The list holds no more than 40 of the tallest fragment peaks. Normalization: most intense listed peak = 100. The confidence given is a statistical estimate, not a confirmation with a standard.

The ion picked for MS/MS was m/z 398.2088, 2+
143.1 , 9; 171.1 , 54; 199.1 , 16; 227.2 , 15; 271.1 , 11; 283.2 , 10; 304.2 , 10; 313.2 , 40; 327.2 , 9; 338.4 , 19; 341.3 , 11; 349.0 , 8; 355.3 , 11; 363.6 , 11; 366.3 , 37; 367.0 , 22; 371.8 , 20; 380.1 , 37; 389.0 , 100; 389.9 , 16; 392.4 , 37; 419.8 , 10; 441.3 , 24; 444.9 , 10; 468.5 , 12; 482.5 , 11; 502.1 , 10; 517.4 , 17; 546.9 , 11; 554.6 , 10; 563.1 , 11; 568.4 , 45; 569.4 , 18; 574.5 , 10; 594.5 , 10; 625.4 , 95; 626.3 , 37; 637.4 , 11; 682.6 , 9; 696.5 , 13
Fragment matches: {"441.3": "y3 +M[Oxidation]M[Oxidation]K", "625.4": "y5 +AI", "313.2": "y5 2+", "696.5": "y6 +A", "349.0": "y6 2+", "171.1": "b2 +VA", "355.3": "b4 +AI", "143.1": "a2", "389.0": "precursor-H2O 2+", "626.3": "y5 isotope"}
Sequence: VAAIM[Oxidation]M[Oxidation]K
Confidence in the match: 98%
Not ruled out: -
PTMs: oxidation on M5 and oxidation on M6 | Intensity explained: 45% | Cleavages seen: 3 of 6 | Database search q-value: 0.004 | Residues whose order the peaks leave open: A3-I4, M5-K7

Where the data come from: Species in the dataset: Bathymodiolus thermophilus and Bathymodiolus azoricus. The sample: material: gill tissue. Protein cleavage by trypsin. Expect fragment mass errors of up to 0.5 m/z.